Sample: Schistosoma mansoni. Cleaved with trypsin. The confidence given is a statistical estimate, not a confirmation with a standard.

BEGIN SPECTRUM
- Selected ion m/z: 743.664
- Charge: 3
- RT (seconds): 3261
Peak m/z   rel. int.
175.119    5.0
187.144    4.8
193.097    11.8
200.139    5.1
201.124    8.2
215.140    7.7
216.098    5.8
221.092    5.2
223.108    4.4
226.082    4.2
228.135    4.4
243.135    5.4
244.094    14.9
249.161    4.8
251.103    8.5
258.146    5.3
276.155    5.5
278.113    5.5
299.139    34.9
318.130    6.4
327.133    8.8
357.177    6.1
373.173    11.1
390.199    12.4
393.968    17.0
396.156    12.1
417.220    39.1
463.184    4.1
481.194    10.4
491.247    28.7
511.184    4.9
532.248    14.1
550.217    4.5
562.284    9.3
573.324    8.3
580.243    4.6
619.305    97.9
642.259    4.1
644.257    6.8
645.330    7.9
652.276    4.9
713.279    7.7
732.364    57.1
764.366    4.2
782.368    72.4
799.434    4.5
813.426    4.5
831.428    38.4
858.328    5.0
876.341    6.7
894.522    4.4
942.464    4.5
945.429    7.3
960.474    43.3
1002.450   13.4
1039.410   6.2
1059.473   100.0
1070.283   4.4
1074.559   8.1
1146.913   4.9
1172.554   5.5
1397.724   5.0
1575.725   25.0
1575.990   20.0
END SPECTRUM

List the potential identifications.
YYTTDYSYIGGYYGATNEK [firm, 99%]

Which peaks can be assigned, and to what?
276.155 → y2
390.199 → y3
491.247 → y4
562.284 → y5
619.305 → y6
782.368 → y7
945.429 → y8
1002.450 → y9
1059.473 → y10
1172.554 → y11
327.133 → b2
644.257 → b5
258.146 → y2-H2O
373.173 → y3-NH3
764.366 → y7-H2O
876.341 → b7-H2O
1039.410 → b8-H2O
299.139 → a2
193.097 → int GY-CO
216.098 → int TN
221.092 → int GY
223.108 → int YS-CO
226.082 → int NE-H2O
228.135 → int IGG
244.094 → int NE
251.103 → int YS
278.113 → int GGY
318.130 → int TTD
481.194 → int YTTD

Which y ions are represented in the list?
y2, y3, y4, y5, y6, y7, y8, y9, y10 and y11.

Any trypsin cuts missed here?
No missed cleavages.

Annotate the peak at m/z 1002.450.
Ion: y9. m/z: 1002.450. Corresponds to the last 9 residues (GYYGATNEK), charge 1+.

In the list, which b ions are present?
b2 and b5.